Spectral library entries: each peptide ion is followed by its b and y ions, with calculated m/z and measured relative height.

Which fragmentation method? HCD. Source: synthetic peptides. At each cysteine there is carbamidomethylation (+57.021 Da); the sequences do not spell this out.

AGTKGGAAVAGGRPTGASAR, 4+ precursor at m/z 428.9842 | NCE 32
  129.066[10] <b2>
  175.119[35] <y1>
  246.156[3] <y2>
  272.148[4] <b7++>
  307.666[7] <b8++>
  330.177[25] <y7++>
  333.188[8] <y3>
  334.181[7] <y11+++>
  357.201[5] <b9++>
  358.208[4] <b4>
  367.204[3] <y12+++>
  404.225[6] <y4>
  408.228[4] <y8++>
  415.230[8] <b5>
  421.230[2] <b11++>
  436.738[58] <y9++>
  437.237[26] <b16+++>
  461.247[17] <y5>
  465.249[668] <y10++>
  472.251[14] <b6>
  495.274[7] <y17+++>
  500.768[999] <y11++>
  528.957[5] <y18+++>
  543.289[82] <b7>
  547.964[5] <y19+++>
  550.302[90] <y12++>
  562.294[9] <y6>
  585.821[8] <y13++>
  614.326[286] <b8>
  659.347[86] <y7>
  678.361[21] <y16++>
  713.394[60] <b9>

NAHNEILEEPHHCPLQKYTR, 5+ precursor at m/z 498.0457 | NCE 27
  175.119[12] <y1>
  186.087[5] <b2>
  276.167[5] <y2>
  283.620[37] <b5++>
  284.166[6] <y4++>
  323.146[23] <b3>
  340.162[11] <b6++>
  401.541[12] <y9+++>
  437.189[23] <b4>
  439.230[36] <y3>
  447.228[47] <y10+++>
  453.264[22] <y7++>
  479.579[257] <y11+++>
  522.593[71] <y12+++>
  533.279[46] <y8++>
  565.607[380] <y13+++>
  566.232[233] <b5>
  567.325[41] <y4>
  601.809[96] <y9++>
  603.302[999] <y14+++>
  640.996[45] <y15+++>
  670.338[50] <y10++>
  679.316[84] <b6>
  695.383[47] <y5>
  718.864[170] <y11++>
  722.025[17] <y17+++>
  783.386[41] <y12++>
  792.400[7] <b7>
  847.907[59] <y13++>
  904.449[17] <y14++>
  905.520[22] <y7>
  1065.551[8] <y8>
  1202.610[5] <y9>

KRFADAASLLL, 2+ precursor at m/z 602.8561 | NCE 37
  132.102[367] <y1>
  245.186[514] <y2>
  345.190[142] <b6++>
  380.709[145] <b7++>
  424.225[264] <b8++>
  480.767[192] <b9++>
  618.336[474] <b5>
  689.373[255] <b6>
  760.410[267] <b7>
  847.442[714] <b8>
  960.526[999] <b9>

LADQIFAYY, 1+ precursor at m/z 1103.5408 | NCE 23
  300.155[27] <b3>
  345.145[48] <y2>
  428.214[291] <b4>
  541.298[450] <b5>
  563.250[79] <y4>
  676.334[56] <y5>
  688.366[431] <b6>
  759.404[847] <b7>
  804.393[22] <y6>
  919.420[13] <y7>
  922.467[999] <b8>

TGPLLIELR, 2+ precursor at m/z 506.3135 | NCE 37
  159.076[64] <b2>
  175.119[186] <y1>
  256.129[163] <b3>
  288.203[188] <y2>
  322.211[3] <y5++>
  369.213[43] <b4>
  378.753[2] <y6++>
  417.246[189] <y3>
  427.279[59] <y7++>
  455.790[2] <y8++>
  482.297[17] <b5>
  530.330[696] <y4>
  643.414[999] <y5>
  756.498[431] <y6>
  837.508[2] <b8>
  853.551[128] <y7>
  910.572[45] <y8>

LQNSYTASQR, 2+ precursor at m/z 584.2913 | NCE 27
  175.119[25] <y1>
  242.150[570] <b2>
  303.178[17] <y2>
  356.193[79] <b3>
  363.182[3] <y6++>
  390.210[90] <y3>
  406.698[3] <y7++>
  443.225[43] <b4>
  461.247[109] <y4>
  463.720[11] <y8++>
  527.749[94] <y9++>
  562.294[269] <y5>
  606.288[13] <b5>
  707.336[11] <b6>
  725.358[201] <y6>
  778.373[5] <b7>
  812.390[226] <y7>
  926.433[999] <y8>
  993.464[2] <b9>
  1054.491[17] <y9>

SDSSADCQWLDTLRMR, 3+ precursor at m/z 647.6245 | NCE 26
  175.119[9] <y1>
  203.066[283] <b2>
  290.098[75] <b3>
  338.700[23] <y5++>
  377.130[7] <b4>
  396.213[27] <y6++>
  448.167[7] <b5>
  452.755[22] <y7++>
  545.795[67] <y8++>
  563.194[7] <b6>
  609.824[72] <y9++>
  676.392[38] <y5>
  689.840[275] <y10++>
  747.353[536] <y11++>
  782.872[623] <y12++>
  826.388[503] <y13++>
  869.904[999] <y14++>
  927.417[89] <y15++>

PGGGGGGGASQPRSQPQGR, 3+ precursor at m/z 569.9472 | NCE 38
  155.081[123] <b2>
  175.119[30] <y1>
  212.103[54] <b3>
  232.140[12] <y2>
  269.124[28] <b4>
  326.146[14] <b5>
  383.167[15] <b6>
  457.252[53] <y4>
  463.252[39] <y8++>
  527.281[10] <y9++>
  570.797[31] <y10++>
  606.316[24] <y11++>
  626.295[13] <b15++>
  634.826[39] <y12++>
  663.337[52] <y13++>
  672.342[27] <y6>
  691.848[101] <y14++>
  720.359[126] <y15++>
  748.869[153] <y16++>
  777.380[401] <y17++>
  805.891[999] <y18++>
  1036.492[15] <b13>

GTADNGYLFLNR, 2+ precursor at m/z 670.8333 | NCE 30
  159.076[196] <b2>
  175.119[168] <y1>
  230.114[21] <b3>
  289.162[258] <y2>
  345.140[96] <b4>
  402.246[391] <y3>
  459.183[34] <b5>
  516.205[18] <b6>
  549.314[854] <y4>
  591.799[8] <y10++>
  662.398[999] <y5>
  825.462[380] <y6>
  882.483[744] <y7>
  996.526[440] <y8>
  1111.553[374] <y9>
  1166.548[20] <b11>
  1182.590[173] <y10>

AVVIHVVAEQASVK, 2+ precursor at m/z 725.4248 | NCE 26
  147.113[379] <y1>
  171.113[264] <b2>
  270.181[720] <b3>
  333.213[85] <y3>
  383.265[141] <b4>
  520.324[529] <b5>
  532.309[134] <y5>
  534.296[864] <y10++>
  590.838[636] <y11++>
  619.393[524] <b6>
  640.372[584] <y12++>
  661.352[123] <y6>
  732.389[384] <y7>
  831.457[999] <y8>
  930.525[737] <y9>
  1067.584[956] <y10>
  1180.668[166] <y11>

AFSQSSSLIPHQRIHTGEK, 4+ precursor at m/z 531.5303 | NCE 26
  147.113[41] <y1>
  219.113[248] <b2>
  306.145[53] <b3>
  401.551[139] <y10+++>
  434.225[17] <y4>
  439.246[25] <y11+++>
  476.941[11] <y12+++>
  484.767[11] <y8++>
  505.951[17] <y13+++>
  521.235[14] <b5>
  534.962[72] <y14+++>
  553.297[50] <y9++>
  563.966[186] <b15+++>
  563.973[186] <y15+++>
  571.283[8] <y5>
  601.823[999] <y10++>
  606.659[73] <y16+++>
  635.669[338] <y17+++>
  658.365[174] <y11++>
  659.669[18] <b18+++>
  684.692[26] <y18+++>
  714.907[100] <y12++>
  758.423[189] <y13++>
  801.939[191] <y14++>
  808.384[23] <b8>
  845.445[738] <b15++>
  845.455[738] <y15++>
  909.484[13] <y16++>
  953.000[9] <y17++>
  1202.639[21] <y10>

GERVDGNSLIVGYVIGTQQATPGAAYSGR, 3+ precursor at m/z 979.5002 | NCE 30
  175.119[83] <y1>
  232.140[50] <y2>
  319.172[96] <y3>
  389.696[41] <y8++>
  464.728[48] <b9++>
  482.236[96] <y4>
  521.270[67] <b10++>
  553.273[100] <y5>
  557.268[151] <b5>
  570.804[49] <b11++>
  599.315[78] <b12++>
  624.310[62] <y6>
  680.846[41] <b13++>
  681.331[126] <y7>
  728.332[56] <b7>
  778.384[999] <y8>
  815.364[73] <b8>
  879.432[290] <y9>
  928.448[218] <b9>
  950.469[322] <y10>
  1041.532[218] <b10>
  1078.528[260] <y11>
  1140.601[172] <b11>
  1197.622[207] <b12>
  1206.586[104] <y12>
  1307.634[82] <y13>
  1360.686[131] <b13>
  1364.655[304] <y14>
  1459.754[151] <b14>
  1477.739[121] <y15>
  1572.838[86] <b15>
  1576.808[27] <y16>
  1629.859[54] <b16>
  1796.893[30] <y18>